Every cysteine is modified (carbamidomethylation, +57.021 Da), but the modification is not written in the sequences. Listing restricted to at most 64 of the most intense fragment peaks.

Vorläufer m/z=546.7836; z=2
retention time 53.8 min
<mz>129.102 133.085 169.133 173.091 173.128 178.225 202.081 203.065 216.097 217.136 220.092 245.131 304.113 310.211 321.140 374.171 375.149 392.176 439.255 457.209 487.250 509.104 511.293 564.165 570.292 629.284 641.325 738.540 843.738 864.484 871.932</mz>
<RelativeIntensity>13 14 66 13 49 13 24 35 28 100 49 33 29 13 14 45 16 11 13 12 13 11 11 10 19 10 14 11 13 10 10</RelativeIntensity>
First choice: LMELTLATNS (prob. 0.99)
Mods: none
Elemental formula: C46H81N11O17S
Calculated monoisotopic mass: 1091.5533 Da
Error: -0.6 ppm
Explained intensity: 59%
Bond coverage: 6 of 9
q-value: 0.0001
Protein: LprC protein (MSMEG_5005, A0R269)
Protein positions: 177-186
Observed mass: 1091.553 Da
Peak identities: y2 220.092, y3 321.140, y4 392.176, b2 245.131, b3 374.171, b4 487.250, y2-H2O 202.081, y2-NH3 203.065, y3-NH3 304.113, y4-NH3 375.149, b5-H2O 570.292, a2 217.136, internal AT 173.091, internal TN 216.097

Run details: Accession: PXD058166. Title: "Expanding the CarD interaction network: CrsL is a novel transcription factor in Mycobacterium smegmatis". Species sampled: Mycolicibacterium smegmatis. Sample conditions: material: cells; genotype: ApeB-FLAG; treatment: anhydrotetracycline induction; dose: 10 ng/mL anhydrotetracycline; time: stationary phase (24 h); medium: Middlebrook 7H9 with 0.2% glycerol and 0.05% Tween 80; extract: anti-FLAG immunoprecipitation eluate. Peptides were generated by digestion with trypsin. Acquired on Orbitrap Fusion Lumos with HCD.